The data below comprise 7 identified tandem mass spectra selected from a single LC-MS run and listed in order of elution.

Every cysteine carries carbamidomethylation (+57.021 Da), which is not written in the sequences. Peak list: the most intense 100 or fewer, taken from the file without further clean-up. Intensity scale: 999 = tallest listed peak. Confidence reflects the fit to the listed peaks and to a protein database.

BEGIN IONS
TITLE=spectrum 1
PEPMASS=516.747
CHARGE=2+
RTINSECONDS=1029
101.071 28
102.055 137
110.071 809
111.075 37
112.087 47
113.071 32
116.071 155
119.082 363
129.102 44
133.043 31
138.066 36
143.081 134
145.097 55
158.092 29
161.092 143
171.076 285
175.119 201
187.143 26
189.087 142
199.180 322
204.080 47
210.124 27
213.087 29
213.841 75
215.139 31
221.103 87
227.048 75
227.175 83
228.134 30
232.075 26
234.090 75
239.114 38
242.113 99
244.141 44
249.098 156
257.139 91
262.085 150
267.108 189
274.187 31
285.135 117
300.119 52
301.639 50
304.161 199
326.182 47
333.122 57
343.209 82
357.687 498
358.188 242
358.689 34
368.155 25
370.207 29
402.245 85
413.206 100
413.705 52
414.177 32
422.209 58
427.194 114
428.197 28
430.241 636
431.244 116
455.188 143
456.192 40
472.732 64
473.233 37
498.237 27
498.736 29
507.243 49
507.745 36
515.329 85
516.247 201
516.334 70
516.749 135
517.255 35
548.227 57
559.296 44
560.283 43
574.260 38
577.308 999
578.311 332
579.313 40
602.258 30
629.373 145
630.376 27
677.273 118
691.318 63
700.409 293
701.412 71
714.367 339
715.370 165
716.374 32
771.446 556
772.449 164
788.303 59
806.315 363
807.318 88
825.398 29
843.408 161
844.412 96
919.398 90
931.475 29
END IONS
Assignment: LLEEEDER, 90%
Calculated monoisotopic mass: 1031.4771 Da
Measured neutral mass: 1031.479 Da
Order not shown by the fragments: E5-D6
Assigned peaks:
* 175.119 = y(1)
* 304.161 = y(2)
* 548.227 = y(4)
* 677.273 = y(5)
* 806.315 = y(6)
* 919.398 = y(7)
* 227.175 = b(2)
* 158.092 = y(1)-NH3
* 788.303 = y(6)-H2O
* 199.180 = a(2)
* 516.749 = p++
* 102.055 = immonium E
* 112.087 = immonium R-NH3
* 517.255 = p++ M+1
* 807.318 = y(6) M+1

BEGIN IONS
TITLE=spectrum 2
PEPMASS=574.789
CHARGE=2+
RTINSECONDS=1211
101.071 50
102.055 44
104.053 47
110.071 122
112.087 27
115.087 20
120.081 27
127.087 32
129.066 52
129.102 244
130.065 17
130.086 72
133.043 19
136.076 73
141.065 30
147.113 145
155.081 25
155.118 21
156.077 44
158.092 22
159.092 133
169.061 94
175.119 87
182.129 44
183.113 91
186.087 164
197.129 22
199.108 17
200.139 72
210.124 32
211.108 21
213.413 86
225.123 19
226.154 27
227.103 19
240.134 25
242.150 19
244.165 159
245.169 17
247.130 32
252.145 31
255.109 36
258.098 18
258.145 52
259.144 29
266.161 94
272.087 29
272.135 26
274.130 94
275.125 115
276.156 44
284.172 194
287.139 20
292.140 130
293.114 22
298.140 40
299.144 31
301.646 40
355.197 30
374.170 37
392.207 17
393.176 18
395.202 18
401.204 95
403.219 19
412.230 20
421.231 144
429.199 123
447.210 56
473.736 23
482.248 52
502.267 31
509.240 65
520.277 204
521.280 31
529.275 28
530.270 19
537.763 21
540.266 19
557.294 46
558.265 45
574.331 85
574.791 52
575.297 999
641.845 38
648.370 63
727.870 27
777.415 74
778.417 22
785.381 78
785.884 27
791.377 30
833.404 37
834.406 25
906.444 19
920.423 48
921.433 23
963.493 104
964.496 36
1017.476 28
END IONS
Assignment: GQWEKPFEK, 99%
Calculated monoisotopic mass: 1147.5662 Da
Measured neutral mass: 1147.563 Da
Order not shown by the fragments: G1-Q2, P6-F7
Assigned peaks:
* 147.113 = y(1)
* 276.156 = y(2)
* 520.277 = y(4)
* 648.370 = y(5)
* 777.415 = y(6)
* 963.493 = y(7)
* 482.248 = y(7)++
* 186.087 = b(2)
* 129.102 = y(1)-H2O
* 130.086 = y(1)-NH3
* 258.145 = y(2)-H2O
* 502.267 = y(4)-H2O
* 473.736 = y(7)-NH3++
* 537.763 = y(8)-NH3++
* 169.061 = b(2)-NH3
* 158.092 = a(2)
* 574.791 = p++
* 355.197 = int. EKP
* 374.170 = int. PFE
* 101.071 = immonium Q
* 102.055 = immonium E
* 120.081 = immonium F
* 159.092 = immonium W
* 521.280 = y(4) M+1
* 778.417 = y(6) M+1
* 964.496 = y(7) M+1

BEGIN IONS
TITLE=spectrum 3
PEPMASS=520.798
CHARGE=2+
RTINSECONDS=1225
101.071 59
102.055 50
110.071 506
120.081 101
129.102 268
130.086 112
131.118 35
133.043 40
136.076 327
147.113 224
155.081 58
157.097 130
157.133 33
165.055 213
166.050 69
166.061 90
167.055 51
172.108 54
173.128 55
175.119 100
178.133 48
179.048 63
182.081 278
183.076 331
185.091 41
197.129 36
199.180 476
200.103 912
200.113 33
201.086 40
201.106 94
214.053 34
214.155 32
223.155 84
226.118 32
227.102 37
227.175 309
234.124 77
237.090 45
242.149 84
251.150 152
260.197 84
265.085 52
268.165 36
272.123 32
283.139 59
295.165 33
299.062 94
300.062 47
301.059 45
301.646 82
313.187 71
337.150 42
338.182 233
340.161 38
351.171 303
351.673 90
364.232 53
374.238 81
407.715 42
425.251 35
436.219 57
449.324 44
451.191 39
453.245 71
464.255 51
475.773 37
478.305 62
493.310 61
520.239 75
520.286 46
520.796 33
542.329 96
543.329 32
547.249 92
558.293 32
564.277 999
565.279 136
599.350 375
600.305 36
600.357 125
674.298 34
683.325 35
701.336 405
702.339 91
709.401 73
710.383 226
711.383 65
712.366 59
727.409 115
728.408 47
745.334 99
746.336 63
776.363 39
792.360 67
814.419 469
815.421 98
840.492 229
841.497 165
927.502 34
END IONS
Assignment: IIIHPEYR, 99%
Calculated monoisotopic mass: 1039.5815 Da
Measured neutral mass: 1039.581 Da
Order not shown by the fragments: P5-E6
Assigned peaks:
* 175.119 = y(1)
* 338.182 = y(2)
* 564.277 = y(4)
* 701.336 = y(5)
* 351.171 = y(5)++
* 814.419 = y(6)
* 407.715 = y(6)++
* 927.502 = y(7)
* 464.255 = y(7)++
* 227.175 = b(2)
* 547.249 = y(4)-NH3
* 683.325 = y(5)-H2O
* 199.180 = a(2)
* 520.796 = p++
* 364.232 = int. IIH
* 102.055 = immonium E
* 110.071 = immonium H
* 136.076 = immonium Y
* 351.673 = y(5)++ M+1
* 565.279 = y(4) M+1
* 702.339 = y(5) M+1
* 815.421 = y(6) M+1

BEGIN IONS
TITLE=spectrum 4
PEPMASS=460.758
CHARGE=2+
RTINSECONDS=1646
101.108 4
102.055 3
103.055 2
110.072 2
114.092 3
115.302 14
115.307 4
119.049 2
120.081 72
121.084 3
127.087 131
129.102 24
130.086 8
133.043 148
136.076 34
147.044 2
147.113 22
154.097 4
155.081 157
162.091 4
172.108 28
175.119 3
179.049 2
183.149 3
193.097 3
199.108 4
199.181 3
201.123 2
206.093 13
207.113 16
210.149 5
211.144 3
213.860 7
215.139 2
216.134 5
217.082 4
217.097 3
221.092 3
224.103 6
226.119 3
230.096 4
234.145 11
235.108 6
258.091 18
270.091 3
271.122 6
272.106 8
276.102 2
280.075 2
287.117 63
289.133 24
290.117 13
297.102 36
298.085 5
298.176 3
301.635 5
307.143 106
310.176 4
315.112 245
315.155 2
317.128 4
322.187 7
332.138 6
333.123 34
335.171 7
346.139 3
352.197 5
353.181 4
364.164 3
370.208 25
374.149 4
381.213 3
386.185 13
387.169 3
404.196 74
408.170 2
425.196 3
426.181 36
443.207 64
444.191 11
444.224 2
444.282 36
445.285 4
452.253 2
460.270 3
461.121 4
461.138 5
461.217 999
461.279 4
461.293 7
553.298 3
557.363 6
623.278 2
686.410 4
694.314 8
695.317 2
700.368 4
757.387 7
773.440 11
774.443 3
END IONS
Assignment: FSEIPLSK, 90%
Calculated monoisotopic mass: 919.5015 Da
Measured neutral mass: 919.501 Da
Order not shown by the fragments: P5-L6
Assigned peaks:
* 147.113 = y(1)
* 234.145 = y(2)
* 444.282 = y(4)
* 557.363 = y(5)
* 686.410 = y(6)
* 773.440 = y(7)
* 235.108 = b(2)
* 129.102 = y(1)-H2O
* 130.086 = y(1)-NH3
* 216.134 = y(2)-H2O
* 217.097 = b(2)-H2O
* 346.139 = b(3)-H2O
* 207.113 = a(2)
* 101.108 = immonium K
* 102.055 = immonium E
* 120.081 = immonium F
* 121.084 = immonium F M+1
* 445.285 = y(4) M+1
* 774.443 = y(7) M+1
Likely co-fragmented peptide: YGFTAAYK, charge 2, m/z 460.73; its peaks: b(2) 221.092, y(2) 310.176, y(3) 381.213, y(4) 452.253, y(5) 553.298, y(6) 700.368, y(7) 757.387

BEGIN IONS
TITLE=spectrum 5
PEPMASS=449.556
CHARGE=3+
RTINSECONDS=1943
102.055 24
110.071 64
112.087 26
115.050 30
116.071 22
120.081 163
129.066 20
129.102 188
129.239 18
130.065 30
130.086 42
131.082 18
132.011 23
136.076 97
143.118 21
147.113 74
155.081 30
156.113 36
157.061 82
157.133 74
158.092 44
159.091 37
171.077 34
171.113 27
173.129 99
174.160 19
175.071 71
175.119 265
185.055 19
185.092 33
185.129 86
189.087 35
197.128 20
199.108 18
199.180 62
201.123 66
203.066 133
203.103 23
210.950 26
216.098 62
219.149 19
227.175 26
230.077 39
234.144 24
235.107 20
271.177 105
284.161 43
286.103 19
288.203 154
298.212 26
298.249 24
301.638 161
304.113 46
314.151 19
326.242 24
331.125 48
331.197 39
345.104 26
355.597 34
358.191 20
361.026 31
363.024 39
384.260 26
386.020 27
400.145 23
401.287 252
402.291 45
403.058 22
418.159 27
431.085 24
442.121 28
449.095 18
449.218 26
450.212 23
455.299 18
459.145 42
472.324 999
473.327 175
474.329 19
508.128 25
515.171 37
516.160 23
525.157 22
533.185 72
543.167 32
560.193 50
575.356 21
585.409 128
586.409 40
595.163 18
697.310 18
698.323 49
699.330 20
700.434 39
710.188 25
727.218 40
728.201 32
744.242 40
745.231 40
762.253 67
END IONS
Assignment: SDTNDNDIALLR, 99%
Calculated monoisotopic mass: 1345.6474 Da
Measured neutral mass: 1345.646 Da
Order not shown by the fragments: S1-D2
Assigned peaks:
* 175.119 = y(1)
* 288.203 = y(2)
* 401.287 = y(3)
* 472.324 = y(4)
* 585.409 = y(5)
* 700.434 = y(6)
* 203.066 = b(2)
* 304.113 = b(3)
* 418.159 = b(4)
* 533.185 = b(5)
* 762.253 = b(7)
* 158.092 = y(1)-NH3
* 271.177 = y(2)-NH3
* 384.260 = y(3)-NH3
* 455.299 = y(4)-NH3
* 185.055 = b(2)-H2O
* 286.103 = b(3)-H2O
* 400.145 = b(4)-H2O
* 515.171 = b(5)-H2O
* 516.160 = b(5)-NH3
* 744.242 = b(7)-H2O
* 745.231 = b(7)-NH3
* 175.071 = a(2)
* 157.133 = int. IA-CO
* 185.129 = int. IA
* 199.180 = int. LL-CO
* 216.098 = int. TN
* 227.175 = int. LL
* 230.077 = int. ND
* 298.212 = int. IAL
* 331.125 = int. DTN
* 345.104 = int. DND
* 459.145 = int. NDND
* 112.087 = immonium R-NH3
* 402.291 = y(3) M+1
* 473.327 = y(4) M+1
* 474.329 = y(4) M+2
* 586.409 = y(5) M+1

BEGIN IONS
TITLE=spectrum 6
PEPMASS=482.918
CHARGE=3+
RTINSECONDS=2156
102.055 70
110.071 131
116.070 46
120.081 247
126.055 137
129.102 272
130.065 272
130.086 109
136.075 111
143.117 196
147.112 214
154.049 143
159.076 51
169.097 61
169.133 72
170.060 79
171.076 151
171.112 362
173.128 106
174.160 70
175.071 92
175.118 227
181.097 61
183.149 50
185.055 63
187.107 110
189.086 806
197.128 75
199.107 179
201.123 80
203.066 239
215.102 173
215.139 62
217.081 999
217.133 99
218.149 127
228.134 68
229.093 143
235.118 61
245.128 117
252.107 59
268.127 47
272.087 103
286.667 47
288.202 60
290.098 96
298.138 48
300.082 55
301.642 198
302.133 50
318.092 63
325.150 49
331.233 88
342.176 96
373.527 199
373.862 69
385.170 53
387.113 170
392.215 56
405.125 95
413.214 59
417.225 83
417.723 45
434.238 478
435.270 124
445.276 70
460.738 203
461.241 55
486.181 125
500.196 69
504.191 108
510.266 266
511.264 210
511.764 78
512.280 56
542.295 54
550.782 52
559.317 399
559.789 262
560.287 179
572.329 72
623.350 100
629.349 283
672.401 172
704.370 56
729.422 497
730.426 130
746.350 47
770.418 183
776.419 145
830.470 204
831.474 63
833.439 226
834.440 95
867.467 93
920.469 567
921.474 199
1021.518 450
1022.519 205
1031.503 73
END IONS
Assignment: VDSDSLTGLNNLAK, 99%
Calculated monoisotopic mass: 1445.7362 Da
Protein: Decorin (dcn.S, Q6GNX8)
Position in protein: 241-254
Measured neutral mass: 1445.732 Da
Order not shown by the fragments: V1-D2, D4-S5
Assigned peaks:
* 147.112 = y(1)
* 218.149 = y(2)
* 331.233 = y(3)
* 445.276 = y(4)
* 559.317 = y(5)
* 672.401 = y(6)
* 729.422 = y(7)
* 830.470 = y(8)
* 215.102 = b(2)
* 302.133 = b(3)
* 504.191 = b(5)
* 129.102 = y(1)-H2O
* 130.086 = y(1)-NH3
* 201.123 = y(2)-NH3
* 542.295 = y(5)-NH3
* 486.181 = b(5)-H2O
* 187.107 = a(2)
* 730.426 = y(7) M+1
* 831.474 = y(8) M+1

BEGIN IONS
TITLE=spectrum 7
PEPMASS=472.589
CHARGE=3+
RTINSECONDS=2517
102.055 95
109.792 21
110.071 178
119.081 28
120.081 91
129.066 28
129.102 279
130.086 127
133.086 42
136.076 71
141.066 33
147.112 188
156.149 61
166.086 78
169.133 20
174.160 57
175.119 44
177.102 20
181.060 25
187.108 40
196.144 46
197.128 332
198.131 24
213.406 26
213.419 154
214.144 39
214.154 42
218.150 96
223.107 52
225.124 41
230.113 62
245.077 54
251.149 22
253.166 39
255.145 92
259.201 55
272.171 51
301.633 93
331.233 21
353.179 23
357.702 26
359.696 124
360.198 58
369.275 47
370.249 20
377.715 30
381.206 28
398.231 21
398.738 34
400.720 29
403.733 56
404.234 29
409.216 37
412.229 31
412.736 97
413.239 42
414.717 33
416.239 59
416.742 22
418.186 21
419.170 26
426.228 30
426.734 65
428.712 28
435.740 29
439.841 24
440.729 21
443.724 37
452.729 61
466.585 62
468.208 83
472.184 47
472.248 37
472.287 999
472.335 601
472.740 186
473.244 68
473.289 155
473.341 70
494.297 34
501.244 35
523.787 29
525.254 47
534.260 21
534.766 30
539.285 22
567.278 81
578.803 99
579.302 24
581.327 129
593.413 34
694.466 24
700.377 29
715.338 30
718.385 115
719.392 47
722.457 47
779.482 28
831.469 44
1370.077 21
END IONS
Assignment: QLEDVLHSYLAK, 99%
Calculated monoisotopic mass: 1414.7456 Da
Protein: Pre-B-cell leukemia transcription factor-interacting protein 1 isoform X1 (pbxip1.L, A0A1L8FDD5)
Position in protein: 657-668
Measured neutral mass: 1414.745 Da
Order not shown by the fragments: Q1-V5
Assigned peaks:
* 147.112 = y(1)
* 218.150 = y(2)
* 331.233 = y(3)
* 494.297 = y(4)
* 581.327 = y(5)
* 718.385 = y(6)
* 359.696 = y(6)++
* 831.469 = y(7)
* 416.239 = y(7)++
* 129.102 = y(1)-H2O
* 130.086 = y(1)-NH3
* 700.377 = y(6)-H2O
* 578.803 = y(10)-H2O++
* 225.124 = b(2)-NH3
* 353.179 = b(3)-H2O
* 468.208 = b(4)-H2O
* 567.278 = b(5)-H2O
* 409.216 = b(7)-H2O++
* 452.729 = b(8)-H2O++
* 534.260 = b(9)-H2O++
* 214.154 = a(2)
* 466.585 = p-H2O+++
* 501.244 = int. LHSY
* 102.055 = immonium E
* 110.071 = immonium H
* 136.076 = immonium Y
* 360.198 = y(6)++ M+1
* 416.742 = y(7)++ M+1
* 579.302 = y(10)-H2O++ M+1
* 719.392 = y(6) M+1

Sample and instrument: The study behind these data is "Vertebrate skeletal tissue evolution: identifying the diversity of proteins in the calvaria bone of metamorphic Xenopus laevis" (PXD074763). The biological material was derived from Xenopus laevis. Experimental condition: material: calvaria bone (frontoparietal); time: stage NF60 (metamorphic tadpole). The sample was digested using trypsin. The peptide ions were fragmented by HCD; the mass spectrometer was Q Exactive HF-X.